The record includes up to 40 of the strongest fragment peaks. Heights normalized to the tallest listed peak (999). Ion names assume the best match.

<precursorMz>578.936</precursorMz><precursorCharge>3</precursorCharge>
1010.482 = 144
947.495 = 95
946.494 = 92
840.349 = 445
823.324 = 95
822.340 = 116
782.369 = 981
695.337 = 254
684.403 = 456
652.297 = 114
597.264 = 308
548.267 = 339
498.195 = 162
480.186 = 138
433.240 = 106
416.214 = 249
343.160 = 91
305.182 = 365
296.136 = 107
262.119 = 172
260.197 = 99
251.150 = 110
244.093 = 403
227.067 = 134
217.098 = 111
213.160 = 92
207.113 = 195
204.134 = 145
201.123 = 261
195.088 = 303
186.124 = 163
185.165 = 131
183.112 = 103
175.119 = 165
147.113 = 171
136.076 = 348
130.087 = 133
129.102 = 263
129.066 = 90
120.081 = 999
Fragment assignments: 147.11 [y1] | 204.13 [y2] | 305.18 [y3] | 433.24 [y4] | 548.27 [y5] | 695.34 [y6] | 782.37 [y7] | 1010.48 [y9] | 195.09 [b2] | 296.14 [b3] | 498.20 [b5] | 597.26 [b6] | 840.35 [b8] | 129.10 [y1-18] | 130.09 [y1-17] | 186.12 [y2-18] | 416.21 [y4-17] | 480.19 [b5-18] | 822.34 [b8-18] | 823.32 [b8-17] | 183.11 [IS-18 internal] | 201.12 [IS internal] | 244.09 [QD internal] | 343.16 [VQD internal] | 120.08 [imm(F)]
Sequence: GHTDSVQDISFDQTGK
Certainty: high, 99%
Other contenders: -
Molecular formula: C72H111N21O29
Monoisotopic mass: 1733.7857 Da
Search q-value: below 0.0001
Observed mass: 1733.786 Da

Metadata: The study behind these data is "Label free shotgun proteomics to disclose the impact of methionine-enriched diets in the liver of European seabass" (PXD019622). Sample source (organism): Dicentrarchus labrax. Sample details: material: liver; time: 85 days of feeding. The sample was digested using trypsin. The experiment used Q Exactive as its mass spectrometer.